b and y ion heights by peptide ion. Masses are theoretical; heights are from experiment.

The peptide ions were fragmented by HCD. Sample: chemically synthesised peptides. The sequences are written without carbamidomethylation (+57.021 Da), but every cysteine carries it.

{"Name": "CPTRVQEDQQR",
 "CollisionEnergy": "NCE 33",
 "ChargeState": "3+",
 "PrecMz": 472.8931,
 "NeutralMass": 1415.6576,
 "data": [[175.119, 10, "y1"], [303.178, 4, "y2"], [371.687, 4, "b6^2+"], [431.236, 28, "y3"], [529.771, 8, "y8^2+"], [546.263, 16, "y4"], [580.294, 48, "y9^2+"], [614.308, 8, "b5"], [628.821, 100, "y10^2+"], [675.306, 20, "y5"], [803.364, 7, "y6"], [902.433, 6, "y7"]]}

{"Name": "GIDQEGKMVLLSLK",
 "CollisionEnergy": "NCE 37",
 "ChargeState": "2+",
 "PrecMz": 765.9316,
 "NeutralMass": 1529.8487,
 "data": [[147.113, 100, "y1"], [171.113, 63, "b2"], [260.197, 50, "y2"], [286.140, 29, "b3"], [347.229, 71, "y3"], [414.198, 8, "b4"], [460.313, 38, "y4"], [494.815, 3, "y9^2+"], [543.241, 10, "b5"], [559.336, 2, "y10^2+"], [573.397, 40, "y5"], [600.262, 3, "b6"], [672.465, 19, "y6"], [680.879, 9, "y12^2+"], [728.357, 8, "b7"], [803.506, 33, "y7"], [859.398, 23, "b8"], [931.601, 8, "y8"], [958.466, 27, "b9"], [988.622, 31, "y9"], [1071.550, 16, "b10"], [1117.665, 16, "y10"], [1184.634, 2, "b11"], [1245.724, 2, "y11"], [1271.666, 2, "b12"], [1360.750, 8, "y12"]]}

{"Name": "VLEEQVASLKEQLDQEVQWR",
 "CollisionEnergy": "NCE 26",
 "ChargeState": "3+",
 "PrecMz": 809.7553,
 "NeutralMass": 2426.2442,
 "data": [[175.119, 9, "y1"], [213.160, 56, "b2"], [342.202, 23, "b3"], [361.198, 13, "y2"], [423.217, 2, "y6^2+"], [471.245, 14, "b4"], [489.257, 21, "y3"], [537.272, 2, "y8^2+"], [588.325, 18, "y4"], [599.304, 20, "b5"], [601.302, 2, "y9^2+"], [665.823, 1, "y10^2+"], [677.864, 3, "b12^2+"], [698.372, 17, "b6"], [717.368, 17, "y5"], [729.870, 19, "y11^2+"], [734.406, 2, "b13^2+"], [769.409, 6, "b7"], [786.412, 14, "y12^2+"], [791.920, 2, "b14^2+"], [829.928, 37, "y13^2+"], [845.426, 24, "y6"], [856.441, 8, "b8"], [865.447, 100, "y14^2+"], [914.981, 57, "y15^2+"], [920.470, 3, "b16^2+"], [960.453, 27, "y7"], [969.525, 4, "b9"], [970.005, 4, "b17^2+"], [979.010, 36, "y16^2+"], [1034.034, 1, "b18^2+"], [1043.532, 47, "y17^2+"], [1073.537, 13, "y8"], [1108.053, 73, "y18^2+"], [1164.595, 10, "y19^2+"], [1201.596, 7, "y9"], [1226.663, 2, "b11"], [1330.639, 9, "y10"], [1354.721, 3, "b12"], [1458.734, 2, "y11"], [1582.832, 2, "b14"]]}

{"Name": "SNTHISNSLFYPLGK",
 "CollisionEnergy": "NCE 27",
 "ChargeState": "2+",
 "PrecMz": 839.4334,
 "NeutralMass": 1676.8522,
 "data": [[147.113, 4, "y1"], [204.134, 23, "y2"], [317.218, 4, "y3"], [414.271, 100, "y4"], [440.189, 38, "b4"], [553.273, 38, "b5"], [577.334, 23, "y5"], [640.305, 8, "b6"], [688.372, 35, "y12^2+"], [724.403, 12, "y6"], [738.896, 15, "y13^2+"], [754.348, 4, "b7"], [841.380, 8, "b8"], [924.519, 8, "y8"], [954.464, 12, "b9"], [1038.562, 8, "y9"], [1101.532, 31, "b10"], [1125.594, 58, "y10"], [1238.678, 23, "y11"], [1264.596, 50, "b11"], [1375.737, 4, "y12"], [1474.733, 4, "b13"]]}

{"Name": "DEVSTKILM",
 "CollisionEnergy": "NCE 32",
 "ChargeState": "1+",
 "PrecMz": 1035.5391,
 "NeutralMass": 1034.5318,
 "data": [[245.077, 60, "b2"], [344.145, 51, "b3"], [431.177, 20, "b4"], [504.321, 18, "y4"], [532.225, 10, "b5"], [605.369, 5, "y5"], [660.320, 15, "b6"], [692.401, 5, "y6"], [773.404, 100, "b7"], [886.488, 29, "b8"]]}

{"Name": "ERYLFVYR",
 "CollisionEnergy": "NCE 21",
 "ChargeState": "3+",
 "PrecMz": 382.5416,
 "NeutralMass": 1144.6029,
 "data": [[175.119, 8, "y1"], [219.129, 7, "y3^2+"], [225.111, 1, "b3^2+"], [281.653, 2, "b4^2+"], [286.151, 4, "b2"], [292.663, 9, "y4^2+"], [338.182, 82, "y2"], [355.187, 2, "b5^2+"], [437.251, 100, "y3"], [449.214, 29, "b3"], [562.298, 74, "b4"], [584.319, 46, "y4"], [709.367, 39, "b5"], [808.435, 1, "b6"]]}

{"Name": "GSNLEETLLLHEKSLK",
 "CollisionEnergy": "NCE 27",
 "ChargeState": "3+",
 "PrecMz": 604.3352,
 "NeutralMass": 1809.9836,
 "data": [[145.061, 10, "b2"], [147.113, 16, "y1"], [259.104, 10, "b3"], [260.197, 2, "y2"], [347.229, 4, "y3"], [371.216, 2, "y6^2+"], [372.188, 8, "b4"], [427.758, 3, "y7^2+"], [475.324, 3, "y4"], [484.300, 6, "y8^2+"], [501.230, 2, "b5"], [540.842, 6, "y9^2+"], [591.366, 22, "y10^2+"], [604.320, 100, "b11^2+"], [655.888, 49, "y11^2+"], [720.409, 99, "y12^2+"], [741.425, 9, "y6"], [776.951, 45, "y13^2+"], [833.972, 27, "y14^2+"], [854.509, 7, "y7"], [967.594, 4, "y8"]]}

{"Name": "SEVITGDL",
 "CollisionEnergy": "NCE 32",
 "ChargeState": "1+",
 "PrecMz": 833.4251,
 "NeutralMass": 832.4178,
 "data": [[132.102, 3, "y1"], [217.082, 65, "b2"], [247.129, 14, "y2"], [304.150, 6, "y3"], [316.150, 100, "b3"], [405.198, 15, "y4"], [429.234, 16, "b4"], [518.282, 9, "y5"], [530.282, 7, "b5"], [702.330, 4, "b7"]]}